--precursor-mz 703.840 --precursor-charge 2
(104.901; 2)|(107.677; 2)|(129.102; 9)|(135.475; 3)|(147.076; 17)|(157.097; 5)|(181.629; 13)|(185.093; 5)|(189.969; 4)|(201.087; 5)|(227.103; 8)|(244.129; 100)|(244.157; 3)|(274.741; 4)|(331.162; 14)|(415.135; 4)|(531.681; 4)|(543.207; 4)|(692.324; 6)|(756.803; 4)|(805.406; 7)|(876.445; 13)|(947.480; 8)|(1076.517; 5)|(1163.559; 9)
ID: YKEAAELAAESPQ (99%)
Mods: none; Elemental formula: C61H95N15O23; Explained intensity: 78%; Bonds covered: 7 of 12; Measured neutral mass: 1405.665 Da; Termini: one end was not made by the enzyme; Residues the ladder does not order: Y1-E6
Interpreted peaks:
| m/z | ion |
|---|---|
| 244.13 | y2 |
| 147.08 | y1 |
| 331.16 | y3 |
| 876.45 | b8 |
| 1163.56 | b11 |
| 947.48 | b9 |
| 227.10 | y2-NH3 |
| 805.41 | b7 |
| 692.32 | b6 |
| 201.09 | int EA |
| 1076.52 | b10 |
| 157.10 | int SP-CO |
| 185.09 | int SP |

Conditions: The sample material stems from Arabidopsis thaliana. Recorded for this sample: genotype: DCS2 overexpression (YFP tag); treatment: immunoprecipitation bait DCS2 (YFP tag). Proteolytic enzyme: trypsin. Tandem mass spectra were obtained on Orbitrap Fusion by means of HCD fragmentation.